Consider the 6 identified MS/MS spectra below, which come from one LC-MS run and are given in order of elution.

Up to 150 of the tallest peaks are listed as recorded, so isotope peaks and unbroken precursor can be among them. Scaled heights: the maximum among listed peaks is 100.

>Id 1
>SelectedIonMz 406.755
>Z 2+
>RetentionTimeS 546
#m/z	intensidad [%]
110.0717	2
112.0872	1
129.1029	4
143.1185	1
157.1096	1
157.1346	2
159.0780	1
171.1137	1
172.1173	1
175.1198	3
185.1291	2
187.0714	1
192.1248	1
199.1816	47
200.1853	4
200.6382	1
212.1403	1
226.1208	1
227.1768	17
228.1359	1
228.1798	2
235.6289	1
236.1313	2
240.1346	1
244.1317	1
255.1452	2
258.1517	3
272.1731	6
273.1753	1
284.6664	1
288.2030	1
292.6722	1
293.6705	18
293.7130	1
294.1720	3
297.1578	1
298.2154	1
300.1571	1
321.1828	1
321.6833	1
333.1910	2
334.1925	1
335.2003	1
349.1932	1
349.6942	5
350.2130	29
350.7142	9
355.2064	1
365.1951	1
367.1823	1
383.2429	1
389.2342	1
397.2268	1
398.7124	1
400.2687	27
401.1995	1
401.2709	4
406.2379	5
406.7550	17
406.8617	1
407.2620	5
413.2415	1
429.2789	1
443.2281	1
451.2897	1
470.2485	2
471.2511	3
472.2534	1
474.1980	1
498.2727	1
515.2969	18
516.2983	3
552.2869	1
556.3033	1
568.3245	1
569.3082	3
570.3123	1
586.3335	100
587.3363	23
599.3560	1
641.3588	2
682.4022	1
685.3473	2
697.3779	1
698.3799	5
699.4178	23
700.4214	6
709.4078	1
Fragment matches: 175.1198 [y1], 272.1731 [y2], 400.2687 [y3], 515.2969 [y4], 258.1517 [y4^2+], 586.3335 [y5], 293.6705 [y5^2+], 699.4178 [y6], 350.2130 [y6^2+], 227.1768 [b2], 298.2154 [b3], 413.2415 [b4], 157.1096 [y1-H2O], 255.1452 [y2-NH3], 383.2429 [y3-NH3], 498.2727 [y4-NH3], 568.3245 [y5-H2O], 569.3082 [y5-NH3], 284.6664 [y5-H2O^2+], 199.1816 [a2], 406.7550 [prec^2+], 157.1346 [LA-CO internal], 159.0780 [AD-CO internal], 185.1291 [LA internal], 187.0714 [AD internal], 244.1317 [DK internal], 300.1571 [LAD internal], 112.0872 [immonium R-NH3], 200.1853 [a2 isotope], 228.1798 [b2 isotope], 273.1753 [y2 isotope], 294.1720 [y5^2+ isotope], 350.7142 [y6^2+ isotope], 401.2709 [y3 isotope], 516.2983 [y4 isotope], 570.3123 [y5-NH3 isotope], 587.3363 [y5 isotope], 700.4214 [y6 isotope]
Possible identities:
1. LLADKPR (prob. 99%)

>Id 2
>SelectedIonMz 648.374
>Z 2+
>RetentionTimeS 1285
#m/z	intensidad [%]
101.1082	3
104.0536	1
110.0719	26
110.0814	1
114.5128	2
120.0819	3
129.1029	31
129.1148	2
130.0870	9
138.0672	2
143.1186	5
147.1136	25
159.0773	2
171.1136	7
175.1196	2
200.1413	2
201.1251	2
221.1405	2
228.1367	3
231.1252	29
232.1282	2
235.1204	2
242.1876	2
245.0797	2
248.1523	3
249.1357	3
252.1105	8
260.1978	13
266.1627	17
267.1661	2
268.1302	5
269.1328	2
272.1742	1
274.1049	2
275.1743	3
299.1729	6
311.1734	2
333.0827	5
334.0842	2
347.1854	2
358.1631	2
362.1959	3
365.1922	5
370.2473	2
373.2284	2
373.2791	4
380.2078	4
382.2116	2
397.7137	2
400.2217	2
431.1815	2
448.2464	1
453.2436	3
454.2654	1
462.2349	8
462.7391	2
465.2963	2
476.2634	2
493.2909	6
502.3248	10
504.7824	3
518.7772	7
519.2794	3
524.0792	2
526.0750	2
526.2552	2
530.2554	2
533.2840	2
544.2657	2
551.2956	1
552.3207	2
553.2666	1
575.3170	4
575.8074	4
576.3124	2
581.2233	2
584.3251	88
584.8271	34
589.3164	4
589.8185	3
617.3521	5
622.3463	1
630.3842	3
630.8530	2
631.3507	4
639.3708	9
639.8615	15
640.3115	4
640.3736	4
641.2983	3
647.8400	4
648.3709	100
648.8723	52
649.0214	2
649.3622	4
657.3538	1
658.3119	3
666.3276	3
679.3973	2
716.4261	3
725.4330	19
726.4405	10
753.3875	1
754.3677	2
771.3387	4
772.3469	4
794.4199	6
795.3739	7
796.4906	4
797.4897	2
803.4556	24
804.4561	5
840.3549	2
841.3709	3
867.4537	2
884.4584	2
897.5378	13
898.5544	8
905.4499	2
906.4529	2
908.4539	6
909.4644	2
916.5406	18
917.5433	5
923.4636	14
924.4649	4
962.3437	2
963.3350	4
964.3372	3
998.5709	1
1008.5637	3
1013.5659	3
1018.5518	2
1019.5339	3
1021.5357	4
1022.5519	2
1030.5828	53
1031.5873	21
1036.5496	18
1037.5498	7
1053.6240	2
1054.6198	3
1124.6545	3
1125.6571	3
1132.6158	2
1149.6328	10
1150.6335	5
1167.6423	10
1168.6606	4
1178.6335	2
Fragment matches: 147.1136 [y1], 260.1978 [y2], 373.2791 [y3], 502.3248 [y4], 617.3521 [y5], 716.4261 [y6], 803.4556 [y7], 916.5406 [y8], 1030.5828 [y9], 1167.6423 [y10], 584.3251 [y10^2+], 266.1627 [b2], 380.2078 [b3], 493.2909 [b4], 679.3973 [b6], 794.4199 [b7], 397.7137 [b7^2+], 923.4636 [b8], 462.2349 [b8^2+], 1036.5496 [b9], 518.7772 [b9^2+], 1149.6328 [b10], 575.3170 [b10^2+], 129.1029 [y1-H2O], 130.0870 [y1-NH3], 242.1876 [y2-H2O], 1013.5659 [y9-NH3], 575.8074 [y10-NH3^2+], 248.1523 [b2-H2O], 249.1357 [b2-NH3], 362.1959 [b3-H2O], 476.2634 [b4-NH3], 905.4499 [b8-H2O], 1132.6158 [b10-NH3], 101.1082 [a1], 465.2963 [a4], 639.3708 [prec-H2O^2+], 639.8615 [prec-NH3^2+], 648.3709 [prec^2+], 200.1413 [NI-CO internal], 201.1251 [IS internal], 228.1367 [NI internal], 245.0797 [DE internal], 252.1105 [HN internal], 358.1631 [DEL internal], 365.1922 [HNI internal], 431.1815 [SVDE internal], 110.0719 [immonium H], 267.1661 [b2 isotope], 462.7391 [b8^2+ isotope], 519.2794 [b9^2+ isotope], 576.3124 [y10-NH3^2+ isotope], 584.8271 [y10^2+ isotope], 648.8723 [prec^2+ isotope], 804.4561 [y7 isotope], 906.4529 [b8-H2O isotope], 917.5433 [y8 isotope], 924.4649 [b8 isotope], 1031.5873 [y9 isotope], 1037.5498 [b9 isotope], 1150.6335 [b10 isotope]
Possible identities:
1. KHNISVDELLK (prob. 99%)

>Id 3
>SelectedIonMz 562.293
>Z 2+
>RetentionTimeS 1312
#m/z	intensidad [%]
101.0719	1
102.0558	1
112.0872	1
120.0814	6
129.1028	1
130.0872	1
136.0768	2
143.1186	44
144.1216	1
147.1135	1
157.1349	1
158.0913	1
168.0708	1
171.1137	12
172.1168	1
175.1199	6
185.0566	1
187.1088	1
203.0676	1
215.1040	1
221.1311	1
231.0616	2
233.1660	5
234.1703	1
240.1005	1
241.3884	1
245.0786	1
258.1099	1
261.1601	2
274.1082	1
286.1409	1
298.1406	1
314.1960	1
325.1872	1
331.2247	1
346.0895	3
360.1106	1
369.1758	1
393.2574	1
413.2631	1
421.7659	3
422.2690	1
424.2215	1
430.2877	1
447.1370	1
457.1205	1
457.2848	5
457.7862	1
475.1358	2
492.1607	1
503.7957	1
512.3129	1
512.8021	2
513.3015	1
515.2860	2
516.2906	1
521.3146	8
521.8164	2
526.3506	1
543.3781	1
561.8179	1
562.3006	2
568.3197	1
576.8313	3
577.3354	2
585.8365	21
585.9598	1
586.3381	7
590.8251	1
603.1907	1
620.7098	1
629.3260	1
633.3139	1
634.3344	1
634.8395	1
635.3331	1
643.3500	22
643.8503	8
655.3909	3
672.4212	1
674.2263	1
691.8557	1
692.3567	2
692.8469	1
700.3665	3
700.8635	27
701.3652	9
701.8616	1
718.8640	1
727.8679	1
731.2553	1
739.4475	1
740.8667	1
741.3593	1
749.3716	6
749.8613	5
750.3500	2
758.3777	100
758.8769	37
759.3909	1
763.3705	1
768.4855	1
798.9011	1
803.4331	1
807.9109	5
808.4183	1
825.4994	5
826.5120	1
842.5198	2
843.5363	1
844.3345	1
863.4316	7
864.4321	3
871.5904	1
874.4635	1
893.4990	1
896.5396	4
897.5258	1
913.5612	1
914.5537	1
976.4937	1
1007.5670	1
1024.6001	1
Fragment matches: 147.1135 [y1], 515.2860 [y5], 629.3260 [y6], 700.3665 [y7], 863.4316 [y8], 261.1601 [b2], 424.2215 [b3], 129.1028 [y1-H2O], 130.0872 [y1-NH3], 233.1660 [a2], 102.0558 [immonium E], 120.0814 [immonium F], 136.0768 [immonium Y], 234.1703 [a2 isotope], 516.2906 [y5 isotope], 864.4321 [y8 isotope]
Possible identities:
1. FLYANPEAAK (prob. 90%)
Another precursor seems to contribute: AVDDDEQAGIEIVRR (3+), giving 171.1137 [b2], 175.1199 [y1], 286.1409 [b3], 331.2247 [y2], 430.2877 [y3], 543.3781 [y4], 672.4212 [y5], 842.5198 [y7], 844.3345 [b8], 913.5612 [y8]

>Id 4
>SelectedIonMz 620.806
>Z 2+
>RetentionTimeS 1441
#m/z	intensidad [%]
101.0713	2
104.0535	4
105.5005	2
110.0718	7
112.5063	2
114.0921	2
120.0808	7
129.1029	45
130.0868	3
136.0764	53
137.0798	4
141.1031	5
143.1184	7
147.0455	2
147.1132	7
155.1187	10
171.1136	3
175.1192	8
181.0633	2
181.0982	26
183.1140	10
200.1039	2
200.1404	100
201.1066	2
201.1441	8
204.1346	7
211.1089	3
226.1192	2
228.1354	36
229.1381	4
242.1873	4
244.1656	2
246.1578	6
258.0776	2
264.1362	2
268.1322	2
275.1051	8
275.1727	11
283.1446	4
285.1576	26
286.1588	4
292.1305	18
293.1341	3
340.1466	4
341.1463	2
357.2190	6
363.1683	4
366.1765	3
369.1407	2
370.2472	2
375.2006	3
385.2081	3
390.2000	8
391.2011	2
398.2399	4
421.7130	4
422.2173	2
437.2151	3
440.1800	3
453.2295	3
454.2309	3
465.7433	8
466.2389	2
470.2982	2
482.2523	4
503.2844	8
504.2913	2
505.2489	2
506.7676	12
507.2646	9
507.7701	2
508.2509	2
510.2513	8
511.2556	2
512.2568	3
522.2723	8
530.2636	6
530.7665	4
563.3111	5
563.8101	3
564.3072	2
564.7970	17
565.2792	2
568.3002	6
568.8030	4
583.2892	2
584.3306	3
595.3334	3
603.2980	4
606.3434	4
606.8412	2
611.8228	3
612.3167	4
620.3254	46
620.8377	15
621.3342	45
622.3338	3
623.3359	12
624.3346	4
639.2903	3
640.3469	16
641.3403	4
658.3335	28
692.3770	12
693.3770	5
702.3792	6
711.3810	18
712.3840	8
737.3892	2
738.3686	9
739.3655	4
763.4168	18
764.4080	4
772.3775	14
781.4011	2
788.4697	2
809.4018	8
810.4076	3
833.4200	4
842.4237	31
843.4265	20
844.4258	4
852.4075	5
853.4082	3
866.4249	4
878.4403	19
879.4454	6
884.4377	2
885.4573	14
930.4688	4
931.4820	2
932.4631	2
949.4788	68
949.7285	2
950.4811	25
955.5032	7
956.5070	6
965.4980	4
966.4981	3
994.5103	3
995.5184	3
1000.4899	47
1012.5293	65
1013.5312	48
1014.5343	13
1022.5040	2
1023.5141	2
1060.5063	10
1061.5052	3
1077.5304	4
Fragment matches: 175.1192 [y1], 246.1578 [y2], 375.2006 [y3], 522.2723 [y4], 692.3770 [y6], 763.4168 [y7], 878.4403 [y8], 949.4788 [y9], 1077.5304 [y10], 292.1305 [b2], 363.1683 [b3], 466.2389 [y9-H2O^2+], 1060.5063 [y10-NH3], 530.2636 [y10-H2O^2+], 275.1051 [b2-NH3], 264.1362 [a2], 101.0713 [immonium Q], 120.0808 [immonium F], 136.0764 [immonium Y], 137.0798 [immonium Y isotope], 293.1341 [b2 isotope], 530.7665 [y10-H2O^2+ isotope], 693.3770 [y6 isotope], 879.4454 [y8 isotope], 950.4811 [y9 isotope], 1061.5052 [y10-NH3 isotope]
Possible identities:
1. YQADAAVFEAR (prob. 99%)
Another precursor seems to contribute: NIGIMAHIDAGK (2+), giving 147.1132 [y1], 204.1346 [y2], 228.1354 [b2], 275.1727 [y3], 285.1576 [b3], 390.2000 [y4], 398.2399 [b4], 503.2844 [y5], 640.3469 [y6], 711.3810 [y7], 842.4237 [y8], 955.5032 [y9], 965.4980 [b9], 1012.5293 [y10]

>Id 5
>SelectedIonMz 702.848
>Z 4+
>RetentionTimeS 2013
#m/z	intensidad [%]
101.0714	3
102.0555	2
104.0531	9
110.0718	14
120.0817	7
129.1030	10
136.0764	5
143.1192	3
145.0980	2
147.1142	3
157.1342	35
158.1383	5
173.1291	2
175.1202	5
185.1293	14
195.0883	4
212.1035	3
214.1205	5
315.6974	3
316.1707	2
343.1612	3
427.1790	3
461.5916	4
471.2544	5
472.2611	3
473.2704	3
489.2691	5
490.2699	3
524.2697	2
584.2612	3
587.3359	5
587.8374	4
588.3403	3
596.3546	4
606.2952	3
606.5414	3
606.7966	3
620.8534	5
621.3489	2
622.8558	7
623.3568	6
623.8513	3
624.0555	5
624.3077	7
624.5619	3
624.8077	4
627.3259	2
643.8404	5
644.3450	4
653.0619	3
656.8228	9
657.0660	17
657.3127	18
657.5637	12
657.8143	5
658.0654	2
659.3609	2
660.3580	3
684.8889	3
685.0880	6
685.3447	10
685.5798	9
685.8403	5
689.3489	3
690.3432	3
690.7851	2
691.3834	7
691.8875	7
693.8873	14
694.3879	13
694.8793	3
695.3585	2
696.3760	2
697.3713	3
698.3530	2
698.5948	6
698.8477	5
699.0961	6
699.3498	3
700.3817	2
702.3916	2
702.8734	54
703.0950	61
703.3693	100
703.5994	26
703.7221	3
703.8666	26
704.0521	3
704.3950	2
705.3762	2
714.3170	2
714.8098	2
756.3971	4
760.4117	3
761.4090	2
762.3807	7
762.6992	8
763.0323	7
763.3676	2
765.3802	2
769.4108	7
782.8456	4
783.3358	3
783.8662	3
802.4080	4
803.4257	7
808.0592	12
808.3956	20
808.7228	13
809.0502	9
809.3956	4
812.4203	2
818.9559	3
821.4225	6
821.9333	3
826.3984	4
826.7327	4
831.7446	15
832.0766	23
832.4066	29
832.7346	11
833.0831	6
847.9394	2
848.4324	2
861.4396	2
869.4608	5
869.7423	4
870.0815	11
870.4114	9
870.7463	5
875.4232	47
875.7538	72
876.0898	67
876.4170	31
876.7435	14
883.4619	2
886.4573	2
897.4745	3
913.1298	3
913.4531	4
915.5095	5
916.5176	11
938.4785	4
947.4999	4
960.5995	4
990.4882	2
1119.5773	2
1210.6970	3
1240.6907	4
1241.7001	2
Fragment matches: 175.1202 [y1], 315.6974 [y4^2+], 587.3359 [y9^2+], 622.8558 [y10^2+], 691.3834 [y11^2+], 821.4225 [y13^2+], 762.3807 [y18^3+], 808.0592 [y19^3+], 831.7446 [y20^3+], 624.0555 [y20^4+], 875.4232 [y21^3+], 685.0880 [y22^4+], 185.1293 [b2], 316.1707 [b3], 524.2697 [b5], 584.2612 [b10^2+], 714.3170 [b12^2+], 782.8456 [b13^2+], 812.4203 [y13-H2O^2+], 157.1342 [a2], 698.3530 [prec-H2O^4+], 698.5948 [prec-NH3^4+], 102.0555 [immonium E], 104.0531 [immonium M], 110.0718 [immonium H], 158.1383 [a2 isotope], 587.8374 [y9^2+ isotope], 588.3403 [y9^2+ 2nd isotope], 623.3568 [y10^2+ isotope], 624.3077 [y20^4+ isotope], 624.5619 [y20^4+ 2nd isotope], 624.8077 [y20^4+ 3rd isotope], 685.3447 [y22^4+ isotope], 691.8875 [y11^2+ isotope], 698.8477 [prec-NH3^4+ isotope], 699.0961 [prec-NH3^4+ 2nd isotope], 699.3498 [prec-NH3^4+ 3rd isotope], 808.3956 [y19^3+ isotope], 808.7228 [y19^3+ 2nd isotope], 809.0502 [y19^3+ 3rd isotope], 832.0766 [y20^3+ isotope], 832.4066 [y20^3+ 2nd isotope], 832.7346 [y20^3+ 3rd isotope], 875.7538 [y21^3+ isotope], 876.0898 [y21^3+ 2nd isotope], 876.4170 [y21^3+ 3rd isotope]
Possible identities:
1. AIMAHNRDEEMEHAIMGLEWLRR (prob. 90%)

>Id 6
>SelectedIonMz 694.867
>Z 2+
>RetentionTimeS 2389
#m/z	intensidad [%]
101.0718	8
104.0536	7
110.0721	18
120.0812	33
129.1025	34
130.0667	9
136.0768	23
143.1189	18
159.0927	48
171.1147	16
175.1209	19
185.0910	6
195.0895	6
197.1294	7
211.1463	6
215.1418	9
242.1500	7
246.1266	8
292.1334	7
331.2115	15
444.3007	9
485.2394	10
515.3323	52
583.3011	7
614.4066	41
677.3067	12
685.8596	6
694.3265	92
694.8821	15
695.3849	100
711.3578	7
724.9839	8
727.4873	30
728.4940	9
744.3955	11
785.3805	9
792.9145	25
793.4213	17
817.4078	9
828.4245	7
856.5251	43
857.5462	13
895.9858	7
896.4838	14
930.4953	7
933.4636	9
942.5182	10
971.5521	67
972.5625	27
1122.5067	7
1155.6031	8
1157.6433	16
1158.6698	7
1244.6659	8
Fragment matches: 175.1209 [y1], 331.2115 [y3], 444.3007 [y4], 515.3323 [y5], 614.4066 [y6], 727.4873 [y7], 856.5251 [y8], 971.5521 [y9], 1157.6433 [y10], 1244.6659 [y11], 685.8596 [prec-H2O^2+], 143.1189 [VA-CO internal], 171.1147 [VA internal], 242.1500 [ALG internal], 159.0927 [immonium W], 728.4940 [y7 isotope], 972.5625 [y9 isotope]
Possible identities:
1. GSSWDELVALGVR (prob. 99%)

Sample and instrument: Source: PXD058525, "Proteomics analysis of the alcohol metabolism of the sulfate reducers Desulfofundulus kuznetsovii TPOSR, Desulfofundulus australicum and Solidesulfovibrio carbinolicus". The sample: material: cells; genotype: wild type; treatment: electron donor: methanol; dose: 20 mM; medium: sulfate basal medium with cobalt and vitamin B12; time: mid-exponential phase. Cleaved with trypsin. For these measurements the instrument was Orbitrap Exploris 480 and fragmentation was done by HCD.